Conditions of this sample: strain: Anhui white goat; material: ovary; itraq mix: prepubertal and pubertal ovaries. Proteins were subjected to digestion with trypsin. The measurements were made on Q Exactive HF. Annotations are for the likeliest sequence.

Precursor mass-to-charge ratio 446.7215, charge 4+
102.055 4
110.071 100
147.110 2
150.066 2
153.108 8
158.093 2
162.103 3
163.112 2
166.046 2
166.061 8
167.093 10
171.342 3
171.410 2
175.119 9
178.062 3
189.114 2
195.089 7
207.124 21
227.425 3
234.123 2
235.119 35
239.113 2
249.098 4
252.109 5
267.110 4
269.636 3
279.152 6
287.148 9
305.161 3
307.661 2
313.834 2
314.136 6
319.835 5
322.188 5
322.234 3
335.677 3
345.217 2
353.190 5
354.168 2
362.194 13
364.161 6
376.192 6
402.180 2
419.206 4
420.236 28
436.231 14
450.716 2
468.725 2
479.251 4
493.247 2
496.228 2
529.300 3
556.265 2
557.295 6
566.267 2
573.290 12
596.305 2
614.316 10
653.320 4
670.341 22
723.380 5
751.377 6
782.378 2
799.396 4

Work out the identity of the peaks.
102.06 imm E | 110.07 imm H | 158.09 y1-NH3 | 167.09 internal HG-CO | 175.12 y1 | 195.09 internal HG | 207.12 internal HP-CO | 235.12 internal HP | 239.11 internal HE-CO | 249.10 internal HE-H2O | 252.11 internal HN | 267.11 internal HE | 279.15 b2++ | 287.15 y4++ | 305.16 y2-NH3 | 307.66 b3++ | 322.19 y2 | 335.68 y5++ | 364.16 internal PHE | 376.19 b4++ | 419.21 y3-NH3 | 420.24 b1 | 436.23 y3 | 468.73 y7++ | 493.25 b6++ | 496.23 internal PHNF | 529.30 a2 | 556.27 y4-NH3 | 557.30 b2 | 573.29 y4 | 596.31 b3-H2O | 614.32 b3 | 653.32 y5-NH3 | 670.34 y5 | 723.38 a4 | 751.38 b4 | 799.40 y6

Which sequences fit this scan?
(itraq8)-DHGHPHEPHNFR
Posterior probability: 0.99
Alternatives: none in contention

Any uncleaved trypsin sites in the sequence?
No, none.

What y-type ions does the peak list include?
y1, y2, y3, y4, y5, y6 and y7.